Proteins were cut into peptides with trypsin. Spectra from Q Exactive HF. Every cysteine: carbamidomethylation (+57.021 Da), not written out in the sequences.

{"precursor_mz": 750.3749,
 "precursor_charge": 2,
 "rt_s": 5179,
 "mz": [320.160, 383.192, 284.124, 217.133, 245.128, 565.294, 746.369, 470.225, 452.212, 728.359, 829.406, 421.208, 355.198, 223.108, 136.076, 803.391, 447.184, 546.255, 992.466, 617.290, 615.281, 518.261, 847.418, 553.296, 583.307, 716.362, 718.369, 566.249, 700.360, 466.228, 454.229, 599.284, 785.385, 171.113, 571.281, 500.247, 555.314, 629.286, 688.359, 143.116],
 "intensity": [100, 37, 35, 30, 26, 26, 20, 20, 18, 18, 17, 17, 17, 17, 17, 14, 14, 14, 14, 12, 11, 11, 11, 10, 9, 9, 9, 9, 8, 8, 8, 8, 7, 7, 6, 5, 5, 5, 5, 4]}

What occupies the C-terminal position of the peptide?
Glycine (G)

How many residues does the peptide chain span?
The peptide has 14 residues.

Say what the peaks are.
136.076 Y immonium, 143.116 a2, 171.113 b2, 223.108 y2, 284.124 internal PAD, 320.160 y3, 383.192 internal PADV, 421.208 y4, 447.184 internal YPAD, 470.225 internal PADVS, 583.307 internal PADVSI, 599.284 b6-H2O, 617.290 b6, 716.362 b7, 785.385 b8-H2O, 803.391 b8

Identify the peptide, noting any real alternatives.
AVYPADVSIYTPFG
Probability correct: 0.99